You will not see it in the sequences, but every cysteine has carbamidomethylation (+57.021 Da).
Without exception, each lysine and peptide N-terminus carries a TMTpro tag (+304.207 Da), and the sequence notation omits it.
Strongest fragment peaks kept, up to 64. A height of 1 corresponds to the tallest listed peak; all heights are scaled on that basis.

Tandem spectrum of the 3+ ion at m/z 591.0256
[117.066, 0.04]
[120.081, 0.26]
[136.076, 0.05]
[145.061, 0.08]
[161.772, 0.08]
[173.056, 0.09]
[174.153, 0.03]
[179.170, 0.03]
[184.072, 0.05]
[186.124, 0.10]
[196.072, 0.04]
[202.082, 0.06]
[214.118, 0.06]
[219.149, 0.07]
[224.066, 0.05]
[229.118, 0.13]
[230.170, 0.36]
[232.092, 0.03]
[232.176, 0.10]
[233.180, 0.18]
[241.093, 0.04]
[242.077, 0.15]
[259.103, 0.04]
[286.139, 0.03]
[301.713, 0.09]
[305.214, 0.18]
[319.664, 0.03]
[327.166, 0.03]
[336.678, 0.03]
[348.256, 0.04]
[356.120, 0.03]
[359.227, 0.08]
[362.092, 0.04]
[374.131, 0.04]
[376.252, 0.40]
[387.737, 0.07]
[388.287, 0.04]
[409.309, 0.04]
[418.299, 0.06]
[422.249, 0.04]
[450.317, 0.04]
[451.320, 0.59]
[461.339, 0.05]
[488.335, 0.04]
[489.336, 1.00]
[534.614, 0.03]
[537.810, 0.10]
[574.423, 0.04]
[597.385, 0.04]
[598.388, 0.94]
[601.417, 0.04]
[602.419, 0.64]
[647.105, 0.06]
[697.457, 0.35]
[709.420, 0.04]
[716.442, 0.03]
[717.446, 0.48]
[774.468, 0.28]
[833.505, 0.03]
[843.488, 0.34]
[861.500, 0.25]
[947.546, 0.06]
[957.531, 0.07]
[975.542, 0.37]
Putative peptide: ALLDGSNVVFK, 99%
Mods: only the fixed ones; Elemental formula: C69[13C]14H137N15[15N]4O22; Mass error: +0.7 ppm; Matched intensity: 76%; Bonds covered: 10 of 10; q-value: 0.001; Cleavage: one end was not made by the enzyme; Residues the ladder does not order: none
Annotation: y_1 +K 451.32 | y_2 +F 598.39 | y_3 +V 697.46 | b_1 +A 376.25 | b_2 +L 489.34 | b_3 +L 602.42 | b_4 +D 717.45 | b_5 +G 774.47 | b_6 +S 861.50 | b_7 +N 975.54 | b_6-H2O 843.49 | b_7-H2O 957.53 | a_1 348.26 | a_2 461.34 | a_3 574.42 | a_6 833.51 | a_7 947.55 | int(GS-CO) 117.07 | int(GS) 145.06 | int(DG) 173.06 | int(SN-H2O) 184.07 | int(NV-CO) 186.12 | int(SN) 202.08 | int(NV) 214.12 | int(LD) 229.12 | int(GSN-H2O) 241.09 | int(GSN) 259.10 | int(LDG) 286.14 | int(DGSN) 374.13 | immonium F 120.08 | tag ion 305.21

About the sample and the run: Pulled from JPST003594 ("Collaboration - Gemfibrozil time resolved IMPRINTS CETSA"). In terms of species, the sample is from Homo sapiens. Protease: trypsin. The instrument was Q Exactive, and the fragmentation method was HCD.